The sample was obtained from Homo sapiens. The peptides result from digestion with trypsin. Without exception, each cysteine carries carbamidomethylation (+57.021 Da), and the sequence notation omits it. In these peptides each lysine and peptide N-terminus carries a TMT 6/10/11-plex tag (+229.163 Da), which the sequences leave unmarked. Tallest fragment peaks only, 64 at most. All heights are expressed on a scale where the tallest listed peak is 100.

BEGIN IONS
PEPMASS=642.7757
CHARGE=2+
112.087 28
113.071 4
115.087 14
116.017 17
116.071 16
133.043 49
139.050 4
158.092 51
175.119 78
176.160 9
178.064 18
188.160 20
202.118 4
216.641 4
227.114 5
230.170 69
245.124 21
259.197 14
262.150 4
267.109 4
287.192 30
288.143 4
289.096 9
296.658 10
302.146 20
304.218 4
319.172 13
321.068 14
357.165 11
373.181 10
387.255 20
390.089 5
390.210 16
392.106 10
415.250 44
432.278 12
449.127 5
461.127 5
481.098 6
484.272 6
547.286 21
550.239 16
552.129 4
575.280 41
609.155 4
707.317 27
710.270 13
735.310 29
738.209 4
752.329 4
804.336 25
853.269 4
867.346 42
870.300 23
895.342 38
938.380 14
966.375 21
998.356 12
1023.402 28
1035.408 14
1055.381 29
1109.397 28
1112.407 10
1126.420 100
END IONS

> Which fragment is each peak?
175.119 = y1; 262.150 = y2; 319.172 = y3; 390.210 = y4; 550.239 = y5; 710.270 = y6; 870.300 = y7; 998.356 = y8; 287.192 = b1; 415.250 = b2; 575.280 = b3; 735.310 = b4; 895.342 = b5; 966.375 = b6; 1023.402 = b7; 158.092 = y1-NH3; 245.124 = y2-NH3; 302.146 = y3-NH3; 373.181 = y4-NH3; 267.109 = y5-NH3++; 853.269 = y7-NH3; 259.197 = a1; 387.255 = a2; 547.286 = a3; 707.317 = a4; 867.346 = a5; 938.380 = a6; 289.096 = internal QC; 321.068 = internal CC; 392.106 = internal CCA; 449.127 = internal QCC; 481.098 = internal CCC; 609.155 = internal QCCC; 112.087 = immonium R-NH3; 133.043 = immonium C(cam); 230.170 = intact tag

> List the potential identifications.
{"GQCCCAGSR": "near certain, 99%"}

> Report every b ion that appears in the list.
b1, b2, b3, b4, b5, b6 and b7.

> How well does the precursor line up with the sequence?
Theory gives m/z 642.7759; the error is then -0.3 ppm.

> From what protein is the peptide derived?
Aldehyde dehydrogenase X, mitochondrial (ALDH1B1, P30837), residues 316 to 324; the same sequence is also encoded elsewhere (other genes: 1).

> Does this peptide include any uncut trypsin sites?
No site was missed.